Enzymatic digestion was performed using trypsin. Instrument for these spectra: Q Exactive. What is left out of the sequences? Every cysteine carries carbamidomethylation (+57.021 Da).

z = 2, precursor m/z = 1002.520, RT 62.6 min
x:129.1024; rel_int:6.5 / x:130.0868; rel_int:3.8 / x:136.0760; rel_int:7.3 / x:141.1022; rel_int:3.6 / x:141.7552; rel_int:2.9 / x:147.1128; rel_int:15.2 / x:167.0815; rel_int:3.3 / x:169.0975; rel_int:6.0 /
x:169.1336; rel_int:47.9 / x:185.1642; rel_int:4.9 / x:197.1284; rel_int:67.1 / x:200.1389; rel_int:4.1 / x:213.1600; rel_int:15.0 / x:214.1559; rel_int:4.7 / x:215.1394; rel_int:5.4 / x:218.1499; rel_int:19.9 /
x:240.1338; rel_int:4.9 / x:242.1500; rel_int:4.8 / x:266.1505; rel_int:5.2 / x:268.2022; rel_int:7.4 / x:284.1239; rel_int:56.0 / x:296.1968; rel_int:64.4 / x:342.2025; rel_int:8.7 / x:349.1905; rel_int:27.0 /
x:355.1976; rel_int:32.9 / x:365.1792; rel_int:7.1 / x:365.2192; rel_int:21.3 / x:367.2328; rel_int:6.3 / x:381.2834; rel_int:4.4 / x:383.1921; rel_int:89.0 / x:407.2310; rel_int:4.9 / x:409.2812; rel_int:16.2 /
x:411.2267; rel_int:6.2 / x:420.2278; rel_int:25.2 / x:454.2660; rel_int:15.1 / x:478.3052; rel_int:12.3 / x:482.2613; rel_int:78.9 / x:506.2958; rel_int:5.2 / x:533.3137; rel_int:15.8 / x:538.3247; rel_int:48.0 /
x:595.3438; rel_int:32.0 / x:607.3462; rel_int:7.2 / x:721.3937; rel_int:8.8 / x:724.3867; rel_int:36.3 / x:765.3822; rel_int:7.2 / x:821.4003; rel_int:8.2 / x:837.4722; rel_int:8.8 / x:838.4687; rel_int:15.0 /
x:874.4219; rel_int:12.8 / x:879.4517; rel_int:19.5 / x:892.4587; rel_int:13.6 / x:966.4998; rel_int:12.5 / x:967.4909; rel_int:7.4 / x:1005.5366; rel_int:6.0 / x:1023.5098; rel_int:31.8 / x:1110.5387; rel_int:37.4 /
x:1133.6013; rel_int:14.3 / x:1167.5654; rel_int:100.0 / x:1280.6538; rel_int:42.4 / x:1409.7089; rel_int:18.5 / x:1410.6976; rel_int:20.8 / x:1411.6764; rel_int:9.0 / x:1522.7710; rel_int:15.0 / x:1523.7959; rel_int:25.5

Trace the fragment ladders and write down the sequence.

At charge 2+, a precursor m/z of 1002.520 gives a neutral mass of 2003.025 Da.

y series, reading in from the C-terminus, initial value water plus a proton (19.018):
y1 147.1128: +128.0950 = K
y2 218.1499: +71.0371 = A
y3 349.1905: +131.0406 = M
y4 420.2278: +71.0373 = A
y5 533.3137: +113.0859 = L/I
y7 721.3937: +188.0800 = a gap (could be G + M, or S + T, in either order)
y9 879.4517: +158.0580 = a gap (could be A + S, or G + T, in either order)
y10 966.4998: +87.0481 = S
y11 1023.5098: +57.0100 = G
y12 1110.5387: +87.0289 = S
y13 1167.5654: +57.0267 = G
y14 1280.6538: +113.0884 = L/I
y15 1409.7089: +129.0551 = E
MH+ exceeds the last y ion by 594.32, corresponding to an unread stretch

For the b series, read from the N-terminus and start from a proton (1.007):
b? 284.1239: +283.1166 = a gap (could be P + W, in either order)
b? 383.1921: +99.0682 = V
b? 482.2613: +99.0692 = V
b? 595.3438: +113.0825 = L/I
b? 724.3867: +129.0429 = E
b? 837.4722: +113.0855 = L/I

The steps fix [283.1166]VVLELGSGS[158.0580][188.0800]LAMAK, where a mass stands for residues that they leave open. Read L as L or I.

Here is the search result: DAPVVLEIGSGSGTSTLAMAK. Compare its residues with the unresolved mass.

DAP accounts for the 283.1166 gap (calc. 283.117).
GT accounts for the 158.0580 gap (calc. 158.069).
ST accounts for the 188.0800 gap (calc. 188.080).
The whole peptide comes to 2003.025 Da, against 2003.025 measured.

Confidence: 99%
Annotated peaks:
ion	m/z
y1	147.1128
y2	218.1499
y3	349.1905
y4	420.2278
y5	533.3137
y7	721.3937
y9	879.4517
y10	966.4998
y11	1023.5098
y12	1110.5387
y13	1167.5654
y14	1280.6538
y15	1409.7089
y16	1522.7710
b3	284.1239
b4	383.1921
b5	482.2613
b6	595.3438
b7	724.3867
b8	837.4722
y1-H2O	129.1024
y1-NH3	130.0868
y2-H2O	200.1389
b4-H2O	365.1792
a4	355.1976
a5	454.2660
AP-CO internal	141.1022
AP internal	169.0975
PV-CO internal	169.1336
VL-CO internal	185.1642
PV internal	197.1284
VL internal	213.1600
TL internal	215.1394
PVV internal	296.1968
VLE internal	342.2025
APVV internal	367.2328
PVVL internal	409.2812
PVVLE internal	538.3247
y10 isotope	967.4909
y15 isotope	1410.6976
y16 isotope	1523.7959